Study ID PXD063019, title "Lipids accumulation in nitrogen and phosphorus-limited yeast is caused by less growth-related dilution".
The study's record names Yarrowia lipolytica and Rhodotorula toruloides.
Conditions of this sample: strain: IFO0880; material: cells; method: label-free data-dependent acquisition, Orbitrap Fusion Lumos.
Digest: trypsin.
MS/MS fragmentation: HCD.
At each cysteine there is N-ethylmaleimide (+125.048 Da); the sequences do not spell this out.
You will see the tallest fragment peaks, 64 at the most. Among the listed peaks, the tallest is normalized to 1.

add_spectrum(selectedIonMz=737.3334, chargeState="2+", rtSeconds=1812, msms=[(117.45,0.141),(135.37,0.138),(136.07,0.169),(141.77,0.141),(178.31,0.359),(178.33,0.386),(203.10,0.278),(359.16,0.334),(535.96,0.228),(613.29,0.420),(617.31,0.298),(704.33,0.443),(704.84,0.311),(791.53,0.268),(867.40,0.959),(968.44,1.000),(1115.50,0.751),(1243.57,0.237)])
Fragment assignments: y_6 617.31 | y_7 704.33 | y_8 867.40 | y_9 968.44 | y_10 1115.50 | y_11 1243.57 | b_3 359.16 | y_11-H2O++ 613.29 | a_2 203.10 | imm(Y) 136.07
Peptide: TEQFTYSGSSNPR
Estimated confidence: near certain, 99%
Modifications: none
Molecular formula: C62H92N18O24
Matched intensity: 71%
Bonds covered: 6 of 12
Observed mass: 1472.652 Da